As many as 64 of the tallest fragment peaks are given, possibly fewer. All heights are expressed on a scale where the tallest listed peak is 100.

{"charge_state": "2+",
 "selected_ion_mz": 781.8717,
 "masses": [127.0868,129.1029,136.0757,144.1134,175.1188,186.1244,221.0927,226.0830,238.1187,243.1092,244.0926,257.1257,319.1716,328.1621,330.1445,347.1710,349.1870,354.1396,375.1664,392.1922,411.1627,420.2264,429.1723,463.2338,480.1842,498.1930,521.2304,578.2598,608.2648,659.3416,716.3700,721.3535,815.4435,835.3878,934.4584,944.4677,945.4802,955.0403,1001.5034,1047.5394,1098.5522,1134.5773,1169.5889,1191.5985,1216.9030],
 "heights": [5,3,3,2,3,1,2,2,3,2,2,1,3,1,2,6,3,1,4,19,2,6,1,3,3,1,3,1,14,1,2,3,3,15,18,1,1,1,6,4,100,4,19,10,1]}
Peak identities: 175.12 [y1 +R]; 319.17 [y3 +SG]; 521.23 [y5 +SD]; 608.26 [y6 +S]; 721.35 [y7 +I]; 835.39 [y8 +N]; 934.46 [y9 +V]; 1047.54 [y10 +I]; 1134.58 [y11 +S]; 1191.60 [y12 +G]; 244.09 [b2 +EN]; 429.17 [b4 +QG]; 226.08 [b2-18]; 354.14 [b3-18]; 411.16 [b4-18]; 498.19 [b5-18]
Call: ENQGSIVNISSDSGR
Match confidence: high, 99%
Calculated monoisotopic mass: 1561.7332 Da
Error: -2.8 ppm
Intensity explained: 29%
Bond coverage: 11 of 14

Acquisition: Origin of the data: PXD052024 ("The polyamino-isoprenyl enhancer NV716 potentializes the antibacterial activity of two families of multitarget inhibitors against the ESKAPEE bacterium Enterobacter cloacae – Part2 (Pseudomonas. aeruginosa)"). The sample analysed here came from Pseudomonas aeruginosa BWHPSA046. Conditions of this sample: strain: PAO1; material: total cell lysate; extract: streptavidin enrichment of desthiobiotin-clicked proteins. Peptides were produced with trypsin as the protease. The instrument in this experiment was Q Exactive Plus. Processing: isotope clusters collapsed and converted to charge 1; other peaks left as measured.